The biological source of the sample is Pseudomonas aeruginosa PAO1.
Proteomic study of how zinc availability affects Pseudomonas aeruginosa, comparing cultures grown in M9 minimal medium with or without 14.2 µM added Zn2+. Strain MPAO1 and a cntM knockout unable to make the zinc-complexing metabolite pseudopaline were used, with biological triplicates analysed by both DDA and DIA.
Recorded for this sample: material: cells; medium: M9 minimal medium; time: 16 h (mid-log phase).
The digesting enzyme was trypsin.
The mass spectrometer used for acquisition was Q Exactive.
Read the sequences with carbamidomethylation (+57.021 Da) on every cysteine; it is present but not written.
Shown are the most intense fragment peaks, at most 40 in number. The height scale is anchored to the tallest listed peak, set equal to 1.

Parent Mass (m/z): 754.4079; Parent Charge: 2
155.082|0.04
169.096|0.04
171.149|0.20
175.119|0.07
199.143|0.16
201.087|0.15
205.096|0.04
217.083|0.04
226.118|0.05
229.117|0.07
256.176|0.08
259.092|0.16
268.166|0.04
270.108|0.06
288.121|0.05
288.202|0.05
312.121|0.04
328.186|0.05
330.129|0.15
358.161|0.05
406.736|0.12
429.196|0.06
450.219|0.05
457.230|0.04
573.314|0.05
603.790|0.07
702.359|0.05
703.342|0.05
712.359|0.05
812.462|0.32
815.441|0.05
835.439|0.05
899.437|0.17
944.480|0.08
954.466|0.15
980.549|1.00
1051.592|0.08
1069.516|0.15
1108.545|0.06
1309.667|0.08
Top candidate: VVEEAPAPGLGAELR
Confidence in the match: secure, 99%
Cleavages seen: 7 of 14
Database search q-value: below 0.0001
Protein: Biotin carboxylase (liuD, Q9I299)
Protein positions: 244-258
Protein's organism: Pseudomonas aeruginosa
Neutral mass: 1506.801 Da
Order not fixed by the main ion series: P6-A7, P8-E13
Interpreted peaks: y10 980.549, y8 812.462, a2 171.149, int(EE) 259.092, b2 199.143, int(EA) 201.087, int(EEA) 330.129, y8^2 406.736, y13 1309.667, y11 1051.592, y1 175.119, int(VE) 229.117, int(VEEA) 429.196, int(VEE) 358.161, b3 328.186, y2 288.202, int(APG) 226.118, int(PGL) 268.166, b4 457.230, int(AP) 169.096, int(PG) 155.082, int(EEA-H2O) 312.121